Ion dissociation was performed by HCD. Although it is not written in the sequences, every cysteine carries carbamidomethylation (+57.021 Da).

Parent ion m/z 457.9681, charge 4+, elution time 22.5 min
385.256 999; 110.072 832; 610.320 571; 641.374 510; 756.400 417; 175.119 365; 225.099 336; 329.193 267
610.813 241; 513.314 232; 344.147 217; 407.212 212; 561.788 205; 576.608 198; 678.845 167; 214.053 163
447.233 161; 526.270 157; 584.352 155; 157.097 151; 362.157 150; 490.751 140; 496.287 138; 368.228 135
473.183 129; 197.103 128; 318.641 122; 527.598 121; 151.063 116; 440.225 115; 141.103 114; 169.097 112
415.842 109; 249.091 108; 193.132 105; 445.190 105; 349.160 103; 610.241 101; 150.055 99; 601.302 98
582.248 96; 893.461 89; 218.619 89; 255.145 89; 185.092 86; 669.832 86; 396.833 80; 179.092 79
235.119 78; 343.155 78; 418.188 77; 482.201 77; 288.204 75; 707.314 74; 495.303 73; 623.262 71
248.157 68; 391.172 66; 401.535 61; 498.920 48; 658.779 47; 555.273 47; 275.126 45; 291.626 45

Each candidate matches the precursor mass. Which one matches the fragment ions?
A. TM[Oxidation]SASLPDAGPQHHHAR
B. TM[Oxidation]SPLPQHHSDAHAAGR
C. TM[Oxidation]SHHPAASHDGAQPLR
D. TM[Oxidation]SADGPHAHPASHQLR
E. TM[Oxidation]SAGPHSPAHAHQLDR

The answer is TM[Oxidation]SHHPAASHDGAQPLR, option C.

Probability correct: 0.99
Identified fragments:
110.072,imm(H)
141.103,int PA-28
169.097,int PA
175.119,y1
185.092,b2-64
193.132,y3^2
197.103,int SH-28
225.099,int SH
235.119,int HP
249.091,b2
275.126,int HH
288.204,y2
344.147,int SHH-18
362.157,int SHH
368.228,y3-17
385.256,y3
396.833,b11^3
407.212,y12^3
415.842,b12^3
445.190,a4
447.233,y8^2
473.183,b4
482.201,b14^3
490.751,y9^2
495.303,y4-18
496.287,y4-17
513.314,y4
526.270,y10^2
527.598,y15^3
561.788,y11^2
576.608,y16^3
582.248,a5
584.352,y5
601.302,y12-18^2
610.241,b5
610.320,y12^2
623.262,b12^2
641.374,y6
658.779,b13^2
669.832,y13-18^2
678.845,y13^2
756.400,y7
893.461,y8